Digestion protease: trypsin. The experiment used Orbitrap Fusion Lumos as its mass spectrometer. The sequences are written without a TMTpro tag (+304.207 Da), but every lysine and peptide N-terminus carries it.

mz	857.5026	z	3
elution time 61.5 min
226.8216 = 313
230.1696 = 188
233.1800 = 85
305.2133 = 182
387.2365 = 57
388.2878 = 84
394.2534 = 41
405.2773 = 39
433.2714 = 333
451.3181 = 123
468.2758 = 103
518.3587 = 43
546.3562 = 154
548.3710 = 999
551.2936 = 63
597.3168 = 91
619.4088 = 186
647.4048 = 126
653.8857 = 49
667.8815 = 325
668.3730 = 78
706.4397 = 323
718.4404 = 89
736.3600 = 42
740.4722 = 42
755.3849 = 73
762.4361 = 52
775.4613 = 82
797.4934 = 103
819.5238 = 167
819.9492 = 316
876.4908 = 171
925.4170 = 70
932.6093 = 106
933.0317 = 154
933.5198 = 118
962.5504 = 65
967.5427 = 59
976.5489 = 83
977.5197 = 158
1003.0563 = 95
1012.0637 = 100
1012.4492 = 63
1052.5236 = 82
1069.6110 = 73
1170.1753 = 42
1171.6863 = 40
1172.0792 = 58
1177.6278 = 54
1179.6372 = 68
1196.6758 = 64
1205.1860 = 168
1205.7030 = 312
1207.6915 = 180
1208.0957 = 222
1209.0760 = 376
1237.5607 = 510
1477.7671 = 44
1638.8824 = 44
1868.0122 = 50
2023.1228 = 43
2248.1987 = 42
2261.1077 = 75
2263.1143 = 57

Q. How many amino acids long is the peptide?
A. 16 residues long.

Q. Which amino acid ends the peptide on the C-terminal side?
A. Residue: lysine (K).

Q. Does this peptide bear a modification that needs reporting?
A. No, nothing to report.

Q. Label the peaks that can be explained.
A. {"tag ion": 305.2133, "a1": 405.2773, "b1": 433.2714, "y1": 451.3181, "a2": 518.3587, "b2": 546.3562, "y2": 548.3710, "y3": 619.4088, "b3": 647.4048, "y4": 706.4397, "b4": 718.4404, "y8^2": 740.4722, "b9^2": 762.4361, "b5": 775.4613, "y9^2": 797.4934, "y5": 819.5238, "b10^2": 819.9492, "b11^2": 876.4908, "y6": 932.6093, "b12^2": 933.0317, "y13^2": 962.5504, "b13-H2O^2": 967.5427, "b13^2": 976.5489, "b7": 977.5197, "b14-H2O^2": 1003.0563, "b14^2": 1012.0637, "y15^2": 1069.6110, "b10": 1638.8824, "b14": 2023.1228}

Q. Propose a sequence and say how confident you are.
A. {"QITAGSDNKDILSAPK": 0.99}
Likely co-fragmented peptide: YEASFKPQSGGMEQTFR/3 at m/z 857.78, with y4 551.2936, b2 597.3168, b4 755.3849, y8 925.4170, y9 1012.4492, y11 1237.5607